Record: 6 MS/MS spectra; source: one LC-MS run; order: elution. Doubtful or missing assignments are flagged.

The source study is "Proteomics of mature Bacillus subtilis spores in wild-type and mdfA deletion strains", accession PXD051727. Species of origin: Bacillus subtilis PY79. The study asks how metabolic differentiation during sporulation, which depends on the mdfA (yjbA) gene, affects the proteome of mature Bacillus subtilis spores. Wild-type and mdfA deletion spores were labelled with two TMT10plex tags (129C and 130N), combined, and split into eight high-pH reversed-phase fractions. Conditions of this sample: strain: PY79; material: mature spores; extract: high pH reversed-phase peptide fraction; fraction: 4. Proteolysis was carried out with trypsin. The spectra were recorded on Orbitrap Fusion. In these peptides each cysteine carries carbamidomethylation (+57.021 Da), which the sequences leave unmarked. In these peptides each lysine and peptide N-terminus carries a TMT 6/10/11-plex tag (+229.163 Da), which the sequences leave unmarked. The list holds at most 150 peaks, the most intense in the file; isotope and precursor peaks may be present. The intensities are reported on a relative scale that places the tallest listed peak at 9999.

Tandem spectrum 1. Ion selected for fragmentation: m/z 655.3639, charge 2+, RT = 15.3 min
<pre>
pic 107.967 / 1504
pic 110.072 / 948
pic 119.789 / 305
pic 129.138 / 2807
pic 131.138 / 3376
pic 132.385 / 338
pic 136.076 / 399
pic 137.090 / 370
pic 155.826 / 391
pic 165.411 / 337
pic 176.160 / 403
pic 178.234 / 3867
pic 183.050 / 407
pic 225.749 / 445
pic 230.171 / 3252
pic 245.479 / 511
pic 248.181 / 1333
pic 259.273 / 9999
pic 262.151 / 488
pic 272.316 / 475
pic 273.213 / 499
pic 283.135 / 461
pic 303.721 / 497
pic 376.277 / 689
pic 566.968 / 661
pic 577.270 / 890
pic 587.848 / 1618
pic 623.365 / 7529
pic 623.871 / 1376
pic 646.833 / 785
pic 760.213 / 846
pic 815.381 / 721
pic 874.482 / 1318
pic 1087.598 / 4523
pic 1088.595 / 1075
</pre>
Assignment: none found

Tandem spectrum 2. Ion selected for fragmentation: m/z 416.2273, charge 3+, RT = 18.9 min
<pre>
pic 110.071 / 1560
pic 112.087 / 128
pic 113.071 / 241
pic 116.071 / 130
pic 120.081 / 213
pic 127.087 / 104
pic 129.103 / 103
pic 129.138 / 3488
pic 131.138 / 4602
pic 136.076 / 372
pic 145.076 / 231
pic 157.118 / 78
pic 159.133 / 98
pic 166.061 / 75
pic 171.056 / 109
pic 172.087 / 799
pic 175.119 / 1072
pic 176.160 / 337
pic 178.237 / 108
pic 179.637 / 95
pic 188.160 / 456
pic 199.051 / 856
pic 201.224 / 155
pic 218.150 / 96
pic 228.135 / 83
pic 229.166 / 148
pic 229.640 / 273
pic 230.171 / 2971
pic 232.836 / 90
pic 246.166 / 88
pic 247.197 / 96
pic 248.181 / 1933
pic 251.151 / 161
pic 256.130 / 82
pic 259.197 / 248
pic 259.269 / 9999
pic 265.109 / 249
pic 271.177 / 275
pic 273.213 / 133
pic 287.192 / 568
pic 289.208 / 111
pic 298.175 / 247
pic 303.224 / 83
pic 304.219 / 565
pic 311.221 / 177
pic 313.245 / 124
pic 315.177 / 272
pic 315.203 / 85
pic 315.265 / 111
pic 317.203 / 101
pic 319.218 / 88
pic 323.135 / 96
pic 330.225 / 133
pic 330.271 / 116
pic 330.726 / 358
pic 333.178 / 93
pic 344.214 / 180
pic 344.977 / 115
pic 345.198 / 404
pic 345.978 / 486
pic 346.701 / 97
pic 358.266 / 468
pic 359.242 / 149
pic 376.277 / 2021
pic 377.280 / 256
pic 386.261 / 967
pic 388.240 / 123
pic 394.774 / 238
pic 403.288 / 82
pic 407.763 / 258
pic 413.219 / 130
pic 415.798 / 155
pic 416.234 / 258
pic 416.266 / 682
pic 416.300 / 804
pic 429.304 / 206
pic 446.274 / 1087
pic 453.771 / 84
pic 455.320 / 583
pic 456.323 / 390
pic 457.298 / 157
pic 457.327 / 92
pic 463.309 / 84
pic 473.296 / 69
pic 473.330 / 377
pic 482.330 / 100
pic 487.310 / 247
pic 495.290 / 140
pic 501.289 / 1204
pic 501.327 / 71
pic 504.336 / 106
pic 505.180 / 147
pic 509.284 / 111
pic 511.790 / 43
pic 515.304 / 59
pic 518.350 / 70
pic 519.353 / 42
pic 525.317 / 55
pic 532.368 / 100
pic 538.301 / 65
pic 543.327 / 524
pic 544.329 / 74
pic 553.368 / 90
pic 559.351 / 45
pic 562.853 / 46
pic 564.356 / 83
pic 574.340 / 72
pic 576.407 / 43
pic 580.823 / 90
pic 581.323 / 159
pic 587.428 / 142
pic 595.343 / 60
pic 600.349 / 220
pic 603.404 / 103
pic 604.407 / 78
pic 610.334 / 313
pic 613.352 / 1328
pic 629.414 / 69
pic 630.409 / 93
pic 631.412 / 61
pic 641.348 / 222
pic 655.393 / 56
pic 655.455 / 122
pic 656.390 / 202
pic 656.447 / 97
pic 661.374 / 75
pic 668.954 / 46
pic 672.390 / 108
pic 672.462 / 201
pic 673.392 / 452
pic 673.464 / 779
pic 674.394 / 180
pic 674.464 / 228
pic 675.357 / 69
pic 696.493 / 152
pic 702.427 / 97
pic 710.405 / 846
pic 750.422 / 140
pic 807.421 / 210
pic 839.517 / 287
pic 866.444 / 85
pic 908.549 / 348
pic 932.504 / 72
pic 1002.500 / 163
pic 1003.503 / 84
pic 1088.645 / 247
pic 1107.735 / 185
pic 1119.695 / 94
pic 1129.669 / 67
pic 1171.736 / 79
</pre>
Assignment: no reliable match

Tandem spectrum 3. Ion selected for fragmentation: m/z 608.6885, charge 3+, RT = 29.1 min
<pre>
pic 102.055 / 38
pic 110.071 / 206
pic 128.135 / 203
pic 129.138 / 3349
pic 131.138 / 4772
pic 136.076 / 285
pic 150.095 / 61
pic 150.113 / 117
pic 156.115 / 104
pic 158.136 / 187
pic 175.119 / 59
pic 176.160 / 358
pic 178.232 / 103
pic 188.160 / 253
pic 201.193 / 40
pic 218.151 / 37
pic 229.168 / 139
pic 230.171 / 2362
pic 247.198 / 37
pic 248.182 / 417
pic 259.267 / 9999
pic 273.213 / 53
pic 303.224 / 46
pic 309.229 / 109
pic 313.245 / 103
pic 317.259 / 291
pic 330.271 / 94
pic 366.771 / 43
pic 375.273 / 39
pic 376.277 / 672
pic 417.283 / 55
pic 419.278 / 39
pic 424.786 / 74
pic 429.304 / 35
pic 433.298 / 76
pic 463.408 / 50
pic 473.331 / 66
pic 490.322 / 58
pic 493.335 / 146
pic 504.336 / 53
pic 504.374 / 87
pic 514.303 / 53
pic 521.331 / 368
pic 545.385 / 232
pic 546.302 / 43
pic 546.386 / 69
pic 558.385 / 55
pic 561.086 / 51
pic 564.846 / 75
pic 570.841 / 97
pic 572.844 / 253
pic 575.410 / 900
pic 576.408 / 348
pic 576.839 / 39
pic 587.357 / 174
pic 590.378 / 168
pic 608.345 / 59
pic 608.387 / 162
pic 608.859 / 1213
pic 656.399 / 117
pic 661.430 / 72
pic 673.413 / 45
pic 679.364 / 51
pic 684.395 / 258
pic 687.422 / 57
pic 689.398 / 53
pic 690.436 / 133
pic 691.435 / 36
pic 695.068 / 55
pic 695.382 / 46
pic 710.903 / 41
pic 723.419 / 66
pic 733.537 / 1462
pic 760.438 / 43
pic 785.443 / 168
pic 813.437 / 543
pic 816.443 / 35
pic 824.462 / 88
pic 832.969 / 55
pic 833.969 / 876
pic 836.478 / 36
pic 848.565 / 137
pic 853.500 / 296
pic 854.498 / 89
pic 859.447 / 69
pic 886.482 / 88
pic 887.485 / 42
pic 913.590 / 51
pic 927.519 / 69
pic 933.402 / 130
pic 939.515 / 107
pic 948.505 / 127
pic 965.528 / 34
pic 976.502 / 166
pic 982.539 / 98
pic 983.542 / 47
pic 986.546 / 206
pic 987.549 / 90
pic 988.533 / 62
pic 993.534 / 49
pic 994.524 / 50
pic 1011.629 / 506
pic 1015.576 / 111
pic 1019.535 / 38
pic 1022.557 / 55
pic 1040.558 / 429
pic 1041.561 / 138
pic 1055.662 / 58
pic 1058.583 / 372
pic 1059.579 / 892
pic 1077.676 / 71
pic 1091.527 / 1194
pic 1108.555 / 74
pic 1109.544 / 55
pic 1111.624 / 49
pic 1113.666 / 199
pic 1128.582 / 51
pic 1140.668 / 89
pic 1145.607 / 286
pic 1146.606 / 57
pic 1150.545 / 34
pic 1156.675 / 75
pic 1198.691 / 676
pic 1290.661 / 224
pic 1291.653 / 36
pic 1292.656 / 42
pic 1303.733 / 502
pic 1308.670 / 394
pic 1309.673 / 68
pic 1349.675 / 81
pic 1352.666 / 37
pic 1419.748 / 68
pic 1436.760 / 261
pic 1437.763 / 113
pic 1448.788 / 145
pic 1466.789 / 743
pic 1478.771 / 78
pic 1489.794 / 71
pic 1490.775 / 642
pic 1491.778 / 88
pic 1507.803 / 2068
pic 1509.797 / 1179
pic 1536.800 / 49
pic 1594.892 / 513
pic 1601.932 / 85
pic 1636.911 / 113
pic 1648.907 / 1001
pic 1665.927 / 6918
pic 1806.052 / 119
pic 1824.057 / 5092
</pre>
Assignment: unknown

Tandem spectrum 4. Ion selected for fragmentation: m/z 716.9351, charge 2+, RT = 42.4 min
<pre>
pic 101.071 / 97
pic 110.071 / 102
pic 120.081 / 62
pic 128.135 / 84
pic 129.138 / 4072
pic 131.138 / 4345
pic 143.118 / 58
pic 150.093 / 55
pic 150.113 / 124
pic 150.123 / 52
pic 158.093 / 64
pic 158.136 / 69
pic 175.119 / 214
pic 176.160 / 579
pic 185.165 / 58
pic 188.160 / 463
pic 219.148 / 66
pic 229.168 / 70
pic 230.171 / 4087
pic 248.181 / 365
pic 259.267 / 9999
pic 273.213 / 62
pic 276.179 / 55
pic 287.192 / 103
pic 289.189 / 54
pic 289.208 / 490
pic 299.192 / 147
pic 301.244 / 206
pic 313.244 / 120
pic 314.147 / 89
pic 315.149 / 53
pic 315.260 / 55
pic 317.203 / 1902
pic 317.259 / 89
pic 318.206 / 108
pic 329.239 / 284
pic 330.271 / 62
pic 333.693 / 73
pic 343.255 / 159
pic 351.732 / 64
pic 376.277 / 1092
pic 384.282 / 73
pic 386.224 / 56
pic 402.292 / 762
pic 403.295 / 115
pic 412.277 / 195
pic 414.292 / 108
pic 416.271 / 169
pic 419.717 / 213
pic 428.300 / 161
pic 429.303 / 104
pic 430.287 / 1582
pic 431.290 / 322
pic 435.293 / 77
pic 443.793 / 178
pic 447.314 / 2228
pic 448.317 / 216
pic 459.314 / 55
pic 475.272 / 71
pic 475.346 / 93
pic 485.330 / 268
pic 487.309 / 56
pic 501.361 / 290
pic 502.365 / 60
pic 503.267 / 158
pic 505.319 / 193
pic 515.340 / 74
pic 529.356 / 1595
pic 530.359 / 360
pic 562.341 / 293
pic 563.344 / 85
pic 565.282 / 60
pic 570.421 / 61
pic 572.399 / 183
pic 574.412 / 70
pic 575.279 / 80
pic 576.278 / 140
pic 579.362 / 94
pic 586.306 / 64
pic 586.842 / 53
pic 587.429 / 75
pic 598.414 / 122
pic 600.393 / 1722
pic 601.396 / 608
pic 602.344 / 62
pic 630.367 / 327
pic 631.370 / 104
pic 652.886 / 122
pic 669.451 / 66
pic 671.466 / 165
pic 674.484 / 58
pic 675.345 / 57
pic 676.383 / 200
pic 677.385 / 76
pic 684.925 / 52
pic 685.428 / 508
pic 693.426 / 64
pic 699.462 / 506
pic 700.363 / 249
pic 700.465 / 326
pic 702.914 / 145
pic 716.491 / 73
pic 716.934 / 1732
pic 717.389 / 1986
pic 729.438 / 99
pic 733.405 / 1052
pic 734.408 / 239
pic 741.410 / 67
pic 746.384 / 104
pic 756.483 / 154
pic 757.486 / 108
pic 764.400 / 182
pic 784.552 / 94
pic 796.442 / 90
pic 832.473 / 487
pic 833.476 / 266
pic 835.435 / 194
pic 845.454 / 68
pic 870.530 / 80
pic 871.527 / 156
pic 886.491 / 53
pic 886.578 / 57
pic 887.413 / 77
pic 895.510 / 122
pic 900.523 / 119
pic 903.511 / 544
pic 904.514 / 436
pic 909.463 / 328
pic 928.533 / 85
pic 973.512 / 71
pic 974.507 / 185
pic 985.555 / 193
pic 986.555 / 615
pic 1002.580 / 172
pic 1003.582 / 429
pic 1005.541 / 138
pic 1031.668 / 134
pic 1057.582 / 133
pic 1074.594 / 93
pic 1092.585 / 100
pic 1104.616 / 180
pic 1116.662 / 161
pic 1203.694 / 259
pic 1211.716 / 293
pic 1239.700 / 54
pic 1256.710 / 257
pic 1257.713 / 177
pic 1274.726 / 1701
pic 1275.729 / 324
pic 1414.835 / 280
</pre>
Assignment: SIVAVGNDAK as its M+1 isotope
Confidence: strong
PTMs: only the fixed ones | Residues whose order the peaks leave open: none
Fragment assignments: 376.277 = y1, 447.314 = y2, 562.341 = y3, 676.383 = y4, 733.405 = y5, 832.473 = y6, 903.511 = y7, 1002.580 = y8, 317.203 = b1, 430.287 = b2, 529.356 = b3, 600.393 = b4, 699.462 = b5, 756.483 = b6, 870.530 = b7, 985.555 = b8, 429.303 = y2-18, 886.491 = y7-17, 412.277 = b2-18, 289.208 = a1, 402.292 = a2, 501.361 = a3, 572.399 = a4, 671.466 = a5, 230.171 = cleaved tag, 128.135 = reporter ion, 129.138 = reporter ion, 131.138 = reporter ion, 318.206 = b1+i, 403.295 = a2+i, 431.290 = b2+i, 448.317 = y2+i, 502.365 = a3+i, 530.359 = b3+i, 563.344 = y3+i, 601.396 = b4+i, 677.385 = y4+i, 700.465 = b5+i, 734.408 = y5+i, 757.486 = b6+i, 833.476 = y6+i, 871.527 = b7+i, 904.514 = y7+i, 986.555 = b8+i, 1003.582 = y8+i

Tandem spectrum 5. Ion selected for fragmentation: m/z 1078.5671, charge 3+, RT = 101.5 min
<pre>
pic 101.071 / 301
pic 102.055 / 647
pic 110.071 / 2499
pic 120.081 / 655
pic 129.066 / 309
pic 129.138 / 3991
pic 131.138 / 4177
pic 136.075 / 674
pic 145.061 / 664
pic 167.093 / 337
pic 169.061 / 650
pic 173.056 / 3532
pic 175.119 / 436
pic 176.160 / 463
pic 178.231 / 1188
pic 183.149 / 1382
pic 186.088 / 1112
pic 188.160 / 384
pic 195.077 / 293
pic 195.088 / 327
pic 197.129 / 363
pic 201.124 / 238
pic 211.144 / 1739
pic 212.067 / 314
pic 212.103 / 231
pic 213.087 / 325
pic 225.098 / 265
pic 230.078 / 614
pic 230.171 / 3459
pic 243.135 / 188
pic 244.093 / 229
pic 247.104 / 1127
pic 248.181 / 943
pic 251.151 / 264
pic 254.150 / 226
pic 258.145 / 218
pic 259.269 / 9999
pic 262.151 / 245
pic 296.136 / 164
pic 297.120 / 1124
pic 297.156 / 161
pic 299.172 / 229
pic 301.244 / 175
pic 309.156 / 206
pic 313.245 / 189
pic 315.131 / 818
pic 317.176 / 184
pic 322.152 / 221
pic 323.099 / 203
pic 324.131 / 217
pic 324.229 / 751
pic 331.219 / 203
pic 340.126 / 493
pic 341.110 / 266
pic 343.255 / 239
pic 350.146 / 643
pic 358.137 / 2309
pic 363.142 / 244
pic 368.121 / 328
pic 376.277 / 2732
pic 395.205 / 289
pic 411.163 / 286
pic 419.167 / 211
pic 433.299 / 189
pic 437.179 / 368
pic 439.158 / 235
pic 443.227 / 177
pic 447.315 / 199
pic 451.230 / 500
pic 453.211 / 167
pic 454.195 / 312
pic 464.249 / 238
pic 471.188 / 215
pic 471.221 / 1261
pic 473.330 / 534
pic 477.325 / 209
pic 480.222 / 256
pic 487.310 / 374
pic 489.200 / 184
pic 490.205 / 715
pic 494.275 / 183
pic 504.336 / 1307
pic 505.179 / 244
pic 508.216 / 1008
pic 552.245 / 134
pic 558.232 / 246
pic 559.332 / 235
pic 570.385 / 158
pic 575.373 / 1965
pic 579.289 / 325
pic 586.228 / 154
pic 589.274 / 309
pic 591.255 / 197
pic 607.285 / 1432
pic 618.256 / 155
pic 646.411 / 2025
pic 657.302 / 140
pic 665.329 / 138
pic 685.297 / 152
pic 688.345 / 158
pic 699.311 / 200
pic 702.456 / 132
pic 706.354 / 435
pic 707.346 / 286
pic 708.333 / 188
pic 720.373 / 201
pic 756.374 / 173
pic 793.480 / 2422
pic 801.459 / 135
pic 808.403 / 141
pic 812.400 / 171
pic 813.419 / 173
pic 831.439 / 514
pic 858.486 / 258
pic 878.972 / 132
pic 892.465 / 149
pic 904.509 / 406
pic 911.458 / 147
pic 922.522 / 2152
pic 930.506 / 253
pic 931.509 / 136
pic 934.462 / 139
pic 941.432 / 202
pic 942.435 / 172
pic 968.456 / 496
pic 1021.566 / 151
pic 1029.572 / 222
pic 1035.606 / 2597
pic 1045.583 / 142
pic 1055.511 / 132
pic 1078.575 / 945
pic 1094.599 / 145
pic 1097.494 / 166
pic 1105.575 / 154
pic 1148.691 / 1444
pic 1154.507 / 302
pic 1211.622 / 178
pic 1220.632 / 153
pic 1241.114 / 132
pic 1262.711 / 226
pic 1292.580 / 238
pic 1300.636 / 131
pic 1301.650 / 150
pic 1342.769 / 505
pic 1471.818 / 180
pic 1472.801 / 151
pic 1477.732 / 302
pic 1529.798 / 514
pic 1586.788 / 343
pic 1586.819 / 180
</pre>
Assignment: unassigned

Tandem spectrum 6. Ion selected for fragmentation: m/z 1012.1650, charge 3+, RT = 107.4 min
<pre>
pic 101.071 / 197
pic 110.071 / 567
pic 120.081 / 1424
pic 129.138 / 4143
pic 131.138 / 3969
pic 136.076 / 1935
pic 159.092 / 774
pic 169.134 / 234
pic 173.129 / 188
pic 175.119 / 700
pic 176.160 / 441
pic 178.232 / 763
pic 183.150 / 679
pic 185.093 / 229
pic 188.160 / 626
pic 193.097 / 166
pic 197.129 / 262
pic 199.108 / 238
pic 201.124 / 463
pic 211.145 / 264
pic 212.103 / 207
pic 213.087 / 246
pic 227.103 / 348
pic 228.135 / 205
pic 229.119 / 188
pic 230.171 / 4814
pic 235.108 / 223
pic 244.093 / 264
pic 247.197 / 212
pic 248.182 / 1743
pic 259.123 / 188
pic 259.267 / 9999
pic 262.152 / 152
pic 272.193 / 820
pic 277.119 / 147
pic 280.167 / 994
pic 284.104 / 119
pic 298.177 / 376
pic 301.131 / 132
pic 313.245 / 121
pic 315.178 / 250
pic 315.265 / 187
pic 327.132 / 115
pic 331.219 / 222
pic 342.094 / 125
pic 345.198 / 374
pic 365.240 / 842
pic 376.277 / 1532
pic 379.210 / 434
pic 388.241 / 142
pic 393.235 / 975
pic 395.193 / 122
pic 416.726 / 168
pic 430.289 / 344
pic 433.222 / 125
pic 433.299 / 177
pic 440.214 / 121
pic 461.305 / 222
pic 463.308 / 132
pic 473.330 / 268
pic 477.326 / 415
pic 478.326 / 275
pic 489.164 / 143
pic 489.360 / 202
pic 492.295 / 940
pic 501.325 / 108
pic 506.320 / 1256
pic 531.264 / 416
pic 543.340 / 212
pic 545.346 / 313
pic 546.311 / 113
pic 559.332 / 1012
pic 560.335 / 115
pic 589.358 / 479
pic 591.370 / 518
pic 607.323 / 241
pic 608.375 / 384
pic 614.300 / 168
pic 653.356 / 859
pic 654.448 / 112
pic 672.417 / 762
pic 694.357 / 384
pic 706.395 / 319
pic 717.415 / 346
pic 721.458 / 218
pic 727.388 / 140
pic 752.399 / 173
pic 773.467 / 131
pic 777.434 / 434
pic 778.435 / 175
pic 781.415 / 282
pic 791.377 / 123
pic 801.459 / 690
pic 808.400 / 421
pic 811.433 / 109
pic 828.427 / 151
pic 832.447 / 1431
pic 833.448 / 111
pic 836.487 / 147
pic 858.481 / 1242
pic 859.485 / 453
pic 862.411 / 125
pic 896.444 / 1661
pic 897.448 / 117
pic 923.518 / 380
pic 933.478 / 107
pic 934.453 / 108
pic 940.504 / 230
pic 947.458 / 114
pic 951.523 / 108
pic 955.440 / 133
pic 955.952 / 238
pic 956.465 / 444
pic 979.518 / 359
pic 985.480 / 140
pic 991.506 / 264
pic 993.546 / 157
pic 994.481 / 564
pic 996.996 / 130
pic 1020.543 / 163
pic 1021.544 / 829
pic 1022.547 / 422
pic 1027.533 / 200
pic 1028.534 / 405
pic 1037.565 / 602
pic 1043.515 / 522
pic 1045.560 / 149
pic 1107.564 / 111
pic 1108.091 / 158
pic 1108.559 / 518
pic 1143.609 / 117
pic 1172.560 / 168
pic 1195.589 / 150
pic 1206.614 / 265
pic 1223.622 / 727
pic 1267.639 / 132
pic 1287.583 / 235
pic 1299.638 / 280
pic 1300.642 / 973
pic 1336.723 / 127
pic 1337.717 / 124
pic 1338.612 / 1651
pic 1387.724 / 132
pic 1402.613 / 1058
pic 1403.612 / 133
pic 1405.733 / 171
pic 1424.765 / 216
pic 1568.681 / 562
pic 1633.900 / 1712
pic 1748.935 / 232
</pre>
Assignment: none found